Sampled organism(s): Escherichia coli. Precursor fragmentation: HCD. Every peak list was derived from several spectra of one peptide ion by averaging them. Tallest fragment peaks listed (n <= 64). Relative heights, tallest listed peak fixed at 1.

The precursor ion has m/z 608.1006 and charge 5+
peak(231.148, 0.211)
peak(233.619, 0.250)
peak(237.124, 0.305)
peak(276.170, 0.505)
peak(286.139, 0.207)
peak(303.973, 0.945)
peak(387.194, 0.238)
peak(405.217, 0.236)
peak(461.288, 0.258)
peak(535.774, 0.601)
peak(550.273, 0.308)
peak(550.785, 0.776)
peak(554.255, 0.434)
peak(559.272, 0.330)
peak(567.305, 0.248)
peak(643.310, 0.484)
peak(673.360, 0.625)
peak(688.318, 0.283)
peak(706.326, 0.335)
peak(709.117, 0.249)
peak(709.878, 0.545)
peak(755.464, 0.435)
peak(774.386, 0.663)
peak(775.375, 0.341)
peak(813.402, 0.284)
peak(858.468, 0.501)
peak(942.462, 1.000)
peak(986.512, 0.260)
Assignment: TEKEAIDAGTTWWEGDLFQGKPDWKK
Probability correct: 0.90
Not ruled out: nothing close
Mods: none
Elemental formula: C139H202N34O43
Calculated mass: 3035.4665 Da
Cleavages seen: 8 of 25
Species: Escherichia coli
Fragment ions: {"231.148": "y3++", "286.139": "int GDL", "461.288": "y3", "550.273": "b11-H2O++", "559.272": "b5", "567.305": "y9++", "643.310": "b12-H2O++", "673.360": "y5", "709.878": "y12++", "774.386": "y13++", "858.468": "y7", "986.512": "y8"}